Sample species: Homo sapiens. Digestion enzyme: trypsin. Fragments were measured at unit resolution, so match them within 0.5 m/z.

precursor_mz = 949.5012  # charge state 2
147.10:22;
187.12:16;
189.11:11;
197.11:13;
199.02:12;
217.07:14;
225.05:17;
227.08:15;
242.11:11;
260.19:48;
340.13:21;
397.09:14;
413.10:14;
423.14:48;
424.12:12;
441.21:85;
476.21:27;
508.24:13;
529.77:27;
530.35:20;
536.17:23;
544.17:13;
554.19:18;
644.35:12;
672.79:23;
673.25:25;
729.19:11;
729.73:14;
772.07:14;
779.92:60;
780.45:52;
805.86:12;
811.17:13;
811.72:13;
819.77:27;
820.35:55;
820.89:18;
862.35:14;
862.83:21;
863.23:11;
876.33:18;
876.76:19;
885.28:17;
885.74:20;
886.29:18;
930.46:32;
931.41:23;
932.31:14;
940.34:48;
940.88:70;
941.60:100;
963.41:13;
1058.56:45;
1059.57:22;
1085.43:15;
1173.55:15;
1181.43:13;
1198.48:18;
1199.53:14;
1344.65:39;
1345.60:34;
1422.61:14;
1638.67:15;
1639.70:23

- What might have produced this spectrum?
  [-17.0265]-QLDTLGNDKGRLQSELK (near certain, 99%)

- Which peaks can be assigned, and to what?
  y1 = 147.10, a2 = 197.11, b2 = 225.05, y2-H2O = 242.11, y2 = 260.19, b3 = 340.13, a4 = 413.10, b4-H2O = 423.14, b4 = 441.21, y4 = 476.21, y9²⁺ = 529.77, b5-H2O = 536.17, b5 = 554.19, y11²⁺ = 644.35, y12²⁺ = 672.79, y14²⁺ = 779.92, b15²⁺ = 820.35, y8 = 930.46, y8 13C = 931.41, prec-H2O²⁺ = 940.88, y9 = 1058.56, y9 13C = 1059.57, y10 = 1173.55, b11 = 1181.43, y12 = 1344.65, y12 13C = 1345.60, b13 = 1422.61, b15 = 1638.67